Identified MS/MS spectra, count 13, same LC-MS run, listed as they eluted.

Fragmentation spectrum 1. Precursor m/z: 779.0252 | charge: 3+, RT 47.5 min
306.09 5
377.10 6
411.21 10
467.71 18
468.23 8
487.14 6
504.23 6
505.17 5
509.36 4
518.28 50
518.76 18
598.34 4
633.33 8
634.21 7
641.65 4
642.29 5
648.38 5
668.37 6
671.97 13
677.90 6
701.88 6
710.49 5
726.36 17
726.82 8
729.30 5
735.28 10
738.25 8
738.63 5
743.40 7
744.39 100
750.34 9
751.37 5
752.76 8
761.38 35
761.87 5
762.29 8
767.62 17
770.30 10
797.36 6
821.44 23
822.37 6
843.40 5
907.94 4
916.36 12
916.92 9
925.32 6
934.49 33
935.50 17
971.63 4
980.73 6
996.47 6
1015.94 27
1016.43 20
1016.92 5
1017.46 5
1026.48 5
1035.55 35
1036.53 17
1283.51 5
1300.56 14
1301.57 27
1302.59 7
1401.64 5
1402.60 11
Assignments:
411.21  b6 2+
504.23  y5
518.28  b8 2+
633.33  y6
750.34  b5
751.37  b5 isotope
761.38  y7
821.44  b6
822.37  b6 isotope
916.36  b15 2+
934.49  b7
935.50  b7 isotope
971.63  b16-H2O 2+
980.73  b16 2+
1015.94  b17 2+
1035.55  b8
1036.53  b8 isotope
1283.51  y12-NH3
1300.56  y12
1401.64  y13
ID: (tmtpro)-GESGDALTPNQEAQEQANGD
P(correct): 90%
Other possibilities: none

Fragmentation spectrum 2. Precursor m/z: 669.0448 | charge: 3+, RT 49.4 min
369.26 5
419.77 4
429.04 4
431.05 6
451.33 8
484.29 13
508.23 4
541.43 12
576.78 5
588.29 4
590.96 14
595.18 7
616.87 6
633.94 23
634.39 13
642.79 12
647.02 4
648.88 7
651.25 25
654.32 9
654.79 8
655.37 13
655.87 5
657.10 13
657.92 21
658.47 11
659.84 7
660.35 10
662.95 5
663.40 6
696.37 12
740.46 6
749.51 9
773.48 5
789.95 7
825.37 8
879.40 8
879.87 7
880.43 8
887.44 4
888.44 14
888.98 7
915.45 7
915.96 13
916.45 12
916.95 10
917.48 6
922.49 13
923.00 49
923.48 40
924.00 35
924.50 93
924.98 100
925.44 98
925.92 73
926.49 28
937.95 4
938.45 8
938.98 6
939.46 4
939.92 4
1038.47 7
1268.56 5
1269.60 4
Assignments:
369.26  b1 2+
419.77  b2 2+
484.29  b3 2+
508.23  y4
541.43  b4 2+
590.96  b5 2+
595.18  y5
655.37  b6 2+
696.37  y6
749.51  b8 2+
825.37  y7
915.96  b11 2+
924.50  y8
1038.47  y9
1268.56  y11
1269.60  y11 isotope
ID: (tmtpro)-K(tmtpro)TENVETSVYAR
P(correct): 99%
Other possibilities: none

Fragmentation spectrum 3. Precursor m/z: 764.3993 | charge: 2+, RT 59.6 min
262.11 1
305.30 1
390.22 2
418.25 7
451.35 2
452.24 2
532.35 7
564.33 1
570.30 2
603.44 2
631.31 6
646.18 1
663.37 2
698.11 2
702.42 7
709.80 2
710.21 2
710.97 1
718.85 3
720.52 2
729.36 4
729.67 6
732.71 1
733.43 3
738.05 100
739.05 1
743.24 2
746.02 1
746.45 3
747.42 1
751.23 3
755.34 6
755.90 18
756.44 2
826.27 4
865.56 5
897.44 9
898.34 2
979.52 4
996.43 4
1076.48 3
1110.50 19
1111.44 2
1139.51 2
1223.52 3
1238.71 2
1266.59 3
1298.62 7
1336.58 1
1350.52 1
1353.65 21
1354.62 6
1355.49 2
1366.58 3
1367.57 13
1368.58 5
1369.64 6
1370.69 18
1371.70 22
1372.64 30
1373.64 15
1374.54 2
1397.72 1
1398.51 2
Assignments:
418.25  b1
532.35  b2
603.44  a3
631.31  b3
702.42  b4
755.34  p-H2O 2+
826.27  y6
865.56  b5
897.44  y7
898.34  y7 isotope
979.52  b6
996.43  y8
1110.50  y9
1111.44  y9 isotope
1139.51  b7
1353.65  b9
1354.62  b9 isotope
ID: (tmtpro)-LNVAYNC(cam)VDR
P(correct): 99%
Other possibilities: none

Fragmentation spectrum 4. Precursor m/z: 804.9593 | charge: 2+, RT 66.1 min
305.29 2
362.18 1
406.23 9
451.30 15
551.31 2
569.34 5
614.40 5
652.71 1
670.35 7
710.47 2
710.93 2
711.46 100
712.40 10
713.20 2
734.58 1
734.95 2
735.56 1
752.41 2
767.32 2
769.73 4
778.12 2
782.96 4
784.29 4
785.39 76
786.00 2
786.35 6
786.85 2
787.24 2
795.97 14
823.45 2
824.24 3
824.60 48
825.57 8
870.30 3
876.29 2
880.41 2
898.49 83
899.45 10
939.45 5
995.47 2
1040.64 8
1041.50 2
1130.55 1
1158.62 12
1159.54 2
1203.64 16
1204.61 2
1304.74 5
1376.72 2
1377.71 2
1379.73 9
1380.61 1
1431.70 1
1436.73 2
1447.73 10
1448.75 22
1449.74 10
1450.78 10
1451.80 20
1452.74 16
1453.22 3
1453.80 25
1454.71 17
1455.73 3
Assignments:
406.23  b1
451.30  y1
551.31  b2-H2O
569.34  b2
614.40  y2
670.35  b3
711.46  y3
712.40  y3 isotope
785.39  b4
795.97  p-H2O 2+
824.60  y4
825.57  y4 isotope
898.49  b5
899.45  b5 isotope
939.45  y5
995.47  b6
1040.64  y6
1041.50  y6 isotope
1158.62  b7
1159.54  b7 isotope
1203.64  y7
1204.61  y7 isotope
ID: (tmtpro)-TYTDIPYK(tmtpro)
P(correct): 99%
Other possibilities: none

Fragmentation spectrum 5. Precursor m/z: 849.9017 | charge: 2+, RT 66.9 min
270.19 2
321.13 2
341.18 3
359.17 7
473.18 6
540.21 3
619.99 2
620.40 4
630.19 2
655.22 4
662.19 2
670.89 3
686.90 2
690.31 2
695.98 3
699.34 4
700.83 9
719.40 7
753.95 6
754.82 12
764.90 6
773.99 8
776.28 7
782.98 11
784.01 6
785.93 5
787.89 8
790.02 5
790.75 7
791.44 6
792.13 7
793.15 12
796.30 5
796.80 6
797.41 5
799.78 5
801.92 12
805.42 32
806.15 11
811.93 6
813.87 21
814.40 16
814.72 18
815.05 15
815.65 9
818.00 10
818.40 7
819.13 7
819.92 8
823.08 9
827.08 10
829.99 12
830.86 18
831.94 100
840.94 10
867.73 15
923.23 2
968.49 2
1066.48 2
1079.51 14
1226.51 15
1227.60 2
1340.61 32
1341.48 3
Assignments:
341.18  y4-H2O
359.17  y4
473.18  y5
620.40  y6
719.40  y7
840.94  p-H2O 2+
1079.51  b7
1226.51  b8
1227.60  b8 isotope
1340.61  b9
1341.48  b9 isotope
ID: (tmtpro)-EC(cam)AEEGVFNPATA
P(correct): 90%
Other possibilities: none

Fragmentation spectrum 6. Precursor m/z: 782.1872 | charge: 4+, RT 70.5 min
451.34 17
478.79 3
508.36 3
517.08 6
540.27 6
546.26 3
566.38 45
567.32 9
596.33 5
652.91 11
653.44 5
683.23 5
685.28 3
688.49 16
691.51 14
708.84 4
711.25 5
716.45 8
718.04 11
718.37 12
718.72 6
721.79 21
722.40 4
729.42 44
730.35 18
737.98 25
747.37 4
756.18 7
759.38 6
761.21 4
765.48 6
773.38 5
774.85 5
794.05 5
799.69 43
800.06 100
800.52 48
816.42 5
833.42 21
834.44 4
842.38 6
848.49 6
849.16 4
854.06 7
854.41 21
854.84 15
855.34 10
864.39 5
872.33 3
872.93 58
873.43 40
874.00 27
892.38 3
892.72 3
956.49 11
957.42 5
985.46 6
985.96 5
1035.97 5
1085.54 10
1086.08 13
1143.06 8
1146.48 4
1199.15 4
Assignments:
451.34  y1
478.79  y5 2+
566.38  y2
567.32  y2 isotope
691.51  y10 2+
718.37  b4
729.42  y3
730.35  y3 isotope
816.42  b5-NH3
833.42  b5
834.44  b5 isotope
872.93  b11 2+
956.49  y5
957.42  y5 isotope
1086.08  b16 2+
1199.15  b18 2+
ID: (tmtpro)-DGIQDPGEK(tmtpro)PVPGATVNLYDK(tmtpro)
P(correct): 99%
Other possibilities: none

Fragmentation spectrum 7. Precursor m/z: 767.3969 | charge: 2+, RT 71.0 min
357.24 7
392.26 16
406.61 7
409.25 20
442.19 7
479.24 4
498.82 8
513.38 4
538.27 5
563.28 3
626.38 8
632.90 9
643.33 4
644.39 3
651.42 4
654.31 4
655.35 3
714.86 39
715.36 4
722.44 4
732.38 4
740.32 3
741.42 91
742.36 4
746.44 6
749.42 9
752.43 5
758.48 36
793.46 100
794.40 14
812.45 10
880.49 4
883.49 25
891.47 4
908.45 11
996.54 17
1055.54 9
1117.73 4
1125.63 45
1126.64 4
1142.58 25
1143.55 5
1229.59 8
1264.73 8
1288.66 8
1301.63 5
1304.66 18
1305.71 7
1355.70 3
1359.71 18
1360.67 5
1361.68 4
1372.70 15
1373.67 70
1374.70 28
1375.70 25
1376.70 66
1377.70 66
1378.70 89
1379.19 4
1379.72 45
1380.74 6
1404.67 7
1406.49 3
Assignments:
392.26  b1
409.25  y3
479.24  b2
538.27  y4
626.38  b3
651.42  y5
722.44  y6
741.42  b4
742.36  b4 isotope
758.48  p-H2O 2+
793.46  y7
812.45  b5
883.49  b6
891.47  y8-NH3
908.45  y8
996.54  b7
1055.54  y9
1125.63  b8
1126.64  b8 isotope
1142.58  y10
1143.55  y10 isotope
1288.66  b9
1359.71  b10
1360.67  b10 isotope
ID: (tmtpro)-SSFDAALEYAR
P(correct): 99%
Other possibilities: none

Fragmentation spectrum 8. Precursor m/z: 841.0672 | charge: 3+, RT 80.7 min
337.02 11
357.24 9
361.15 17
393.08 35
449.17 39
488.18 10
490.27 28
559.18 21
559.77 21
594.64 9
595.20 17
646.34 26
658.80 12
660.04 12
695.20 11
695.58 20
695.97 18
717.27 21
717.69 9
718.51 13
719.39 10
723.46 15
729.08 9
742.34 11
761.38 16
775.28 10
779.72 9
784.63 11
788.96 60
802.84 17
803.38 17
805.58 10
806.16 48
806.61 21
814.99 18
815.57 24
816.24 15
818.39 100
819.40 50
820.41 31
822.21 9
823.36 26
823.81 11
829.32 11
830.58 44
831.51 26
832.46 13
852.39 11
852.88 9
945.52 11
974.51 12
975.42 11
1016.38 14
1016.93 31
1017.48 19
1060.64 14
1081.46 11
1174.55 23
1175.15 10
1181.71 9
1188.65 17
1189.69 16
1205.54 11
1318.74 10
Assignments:
361.15  y3
490.27  y4
646.34  y6
761.38  y7
788.96  y16 2+
803.38  b13 2+
818.39  y8
819.40  y8 isotope
830.58  b5
831.51  b5 isotope
852.39  b14 2+
945.52  b6
974.51  y10
1016.93  y20 2+
1060.64  b7
1188.65  b9
1189.69  b9 isotope
ID: (tmtpro)-IADIIDDGAEDDGVGDGVEGER
P(correct): 99%
Other possibilities: none

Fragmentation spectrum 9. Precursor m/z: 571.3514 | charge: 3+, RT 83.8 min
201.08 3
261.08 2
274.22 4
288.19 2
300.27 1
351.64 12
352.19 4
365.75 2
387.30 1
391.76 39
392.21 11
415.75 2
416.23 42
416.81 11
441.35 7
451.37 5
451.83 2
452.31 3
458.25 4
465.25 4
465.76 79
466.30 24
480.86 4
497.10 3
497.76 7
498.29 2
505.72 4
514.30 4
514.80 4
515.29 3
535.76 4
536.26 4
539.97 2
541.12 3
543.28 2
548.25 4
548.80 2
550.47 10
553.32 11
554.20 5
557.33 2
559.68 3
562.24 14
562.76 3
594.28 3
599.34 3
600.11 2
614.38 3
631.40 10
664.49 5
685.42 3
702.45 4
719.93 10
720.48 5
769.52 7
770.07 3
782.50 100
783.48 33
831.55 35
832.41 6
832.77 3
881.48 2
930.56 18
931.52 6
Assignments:
274.22  y2
351.64  b5 2+
387.30  y3
391.76  y7 2+
416.23  b6 2+
441.35  y8 2+
465.76  b7 2+
614.38  y5
631.40  b4
685.42  y6
702.45  b5
719.93  b12 2+
769.52  b13 2+
782.50  y7
783.48  y7 isotope
831.55  b6
832.41  b6 isotope
881.48  y8
930.56  b7
931.52  b7 isotope
ID: (tmtpro)-LGGVAEVPAVQLVR
P(correct): 99%
Other possibilities: none

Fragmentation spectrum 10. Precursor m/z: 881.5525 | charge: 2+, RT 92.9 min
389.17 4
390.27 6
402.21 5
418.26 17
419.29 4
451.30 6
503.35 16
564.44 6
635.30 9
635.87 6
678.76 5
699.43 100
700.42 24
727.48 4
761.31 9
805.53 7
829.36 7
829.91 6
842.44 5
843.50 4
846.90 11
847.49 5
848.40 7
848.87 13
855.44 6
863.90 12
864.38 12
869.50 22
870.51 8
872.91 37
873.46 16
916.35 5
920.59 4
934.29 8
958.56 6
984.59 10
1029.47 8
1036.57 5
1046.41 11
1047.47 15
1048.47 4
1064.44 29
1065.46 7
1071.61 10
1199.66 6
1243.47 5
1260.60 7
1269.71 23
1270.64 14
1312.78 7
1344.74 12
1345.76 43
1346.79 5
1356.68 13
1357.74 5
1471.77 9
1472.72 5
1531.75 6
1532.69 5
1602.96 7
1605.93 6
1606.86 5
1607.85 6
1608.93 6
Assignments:
390.27  a1
418.26  b1
419.29  b1 isotope
451.30  y1
564.44  y2
699.43  a4
727.48  b4
805.53  y5
842.44  b5
872.91  p-H2O 2+
873.46  p-NH3 2+
920.59  y6
1344.74  y10
ID: (tmtpro)-LPLVDDAGILK(tmtpro)
P(correct): 90%
Other possibilities: none

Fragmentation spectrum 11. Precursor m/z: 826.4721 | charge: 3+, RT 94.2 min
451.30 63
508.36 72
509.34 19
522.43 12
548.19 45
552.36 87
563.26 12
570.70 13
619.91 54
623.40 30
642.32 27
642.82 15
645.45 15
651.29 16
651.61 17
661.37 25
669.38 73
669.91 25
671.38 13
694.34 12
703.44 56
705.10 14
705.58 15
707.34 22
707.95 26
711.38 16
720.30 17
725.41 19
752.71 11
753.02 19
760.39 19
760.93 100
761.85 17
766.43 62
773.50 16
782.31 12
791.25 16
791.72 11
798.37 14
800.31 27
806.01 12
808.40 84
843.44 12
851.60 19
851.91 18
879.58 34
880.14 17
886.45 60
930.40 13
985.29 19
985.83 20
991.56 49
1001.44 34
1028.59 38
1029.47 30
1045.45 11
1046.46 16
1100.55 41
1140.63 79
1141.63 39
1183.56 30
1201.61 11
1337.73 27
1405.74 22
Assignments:
522.43  y10 2+
570.70  y11 2+
645.45  y6
669.38  b11 2+
725.41  y14 2+
760.39  y7
782.31  y15 2+
843.44  b6
930.40  y9
1028.59  b8
1029.47  b8 isotope
1140.63  y11
1141.63  y11 isotope
1337.73  b11
ID: (tmtpro)-LAPAADANPLVPIVADGTAQLR
P(correct): 90%
Other possibilities: none

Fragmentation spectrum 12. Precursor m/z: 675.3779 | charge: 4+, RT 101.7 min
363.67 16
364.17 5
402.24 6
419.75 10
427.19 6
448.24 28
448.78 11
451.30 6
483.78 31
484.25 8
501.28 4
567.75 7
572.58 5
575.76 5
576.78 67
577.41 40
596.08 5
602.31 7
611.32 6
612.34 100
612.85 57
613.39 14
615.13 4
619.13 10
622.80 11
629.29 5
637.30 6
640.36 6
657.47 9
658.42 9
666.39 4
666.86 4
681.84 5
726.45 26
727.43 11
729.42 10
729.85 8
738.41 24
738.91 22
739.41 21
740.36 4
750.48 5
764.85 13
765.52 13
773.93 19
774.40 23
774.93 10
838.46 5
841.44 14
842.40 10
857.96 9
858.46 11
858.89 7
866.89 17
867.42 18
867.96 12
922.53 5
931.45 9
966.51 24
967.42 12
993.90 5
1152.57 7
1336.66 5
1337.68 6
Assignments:
363.67  y6 2+
402.24  y3
419.75  b5 2+
448.24  b6 2+
483.78  b7 2+
484.25  y4-NH3
501.28  y4
576.78  y10 2+ or b8 2+
611.32  y5-H2O
612.34  y5-NH3 or b9 2+
629.29  y5
681.84  y12 2+
726.45  y6
727.43  y6 isotope
729.42  y13-H2O 2+
738.41  y13 2+
764.85  b12-H2O 2+ or y14-H2O 2+
773.93  y14 2+ or b12 2+
838.46  b5
841.44  y7
857.96  y15-H2O 2+
866.89  y15 2+
931.45  y17 2+
966.51  b7
967.42  b7 isotope
1336.66  b10
1337.68  b10 isotope
ID: (tmtpro)-YAAEVGAWALPLPTIDPQVVQR
P(correct): 99%
Other possibilities: none

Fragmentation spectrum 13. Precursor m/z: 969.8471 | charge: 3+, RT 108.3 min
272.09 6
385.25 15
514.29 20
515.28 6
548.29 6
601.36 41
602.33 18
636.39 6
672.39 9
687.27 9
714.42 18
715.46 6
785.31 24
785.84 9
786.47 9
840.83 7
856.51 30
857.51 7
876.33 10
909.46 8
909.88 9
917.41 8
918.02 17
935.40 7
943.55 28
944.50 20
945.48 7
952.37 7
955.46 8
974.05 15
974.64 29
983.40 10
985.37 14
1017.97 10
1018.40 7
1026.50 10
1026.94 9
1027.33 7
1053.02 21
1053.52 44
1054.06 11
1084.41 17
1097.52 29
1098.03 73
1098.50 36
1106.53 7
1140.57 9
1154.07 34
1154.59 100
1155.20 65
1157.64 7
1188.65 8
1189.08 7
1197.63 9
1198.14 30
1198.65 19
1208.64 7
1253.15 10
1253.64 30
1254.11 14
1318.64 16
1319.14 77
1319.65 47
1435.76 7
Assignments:
272.09  y2
385.25  y3
514.29  y4
515.28  y4 isotope
601.36  y5
602.33  y5 isotope
636.39  b3
714.42  y6
715.46  y6 isotope
856.51  y8
857.51  y8 isotope
876.33  b14 2+
917.41  b15-H2O 2+
943.55  y9
944.50  y9 isotope
974.05  b16-H2O 2+
983.40  b16 2+
1026.50  b17 2+
1053.52  b18-H2O 2+
1098.03  b19 2+
1106.53  b8
1140.57  y11-NH3
1154.59  b20 2+
1157.64  y11
1188.65  b21-H2O 2+
1197.63  b21 2+
1253.15  b22-H2O 2+
1319.14  b23 2+
1435.76  b11
ID: (tmtpro)-ALFGQGDLTDLDEATLSAALSELPR
P(correct): 90%
Other possibilities: none

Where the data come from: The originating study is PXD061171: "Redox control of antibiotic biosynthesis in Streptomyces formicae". Sample from Streptomyces formicae. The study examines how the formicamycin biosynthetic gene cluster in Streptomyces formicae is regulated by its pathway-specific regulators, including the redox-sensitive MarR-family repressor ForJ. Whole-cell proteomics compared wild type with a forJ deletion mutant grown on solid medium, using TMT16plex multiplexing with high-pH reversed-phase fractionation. Protein cleavage by trypsin. Fragmentation: CID; instrument: Orbitrap Eclipse. MS2 resolution: low (0.5 m/z tolerance).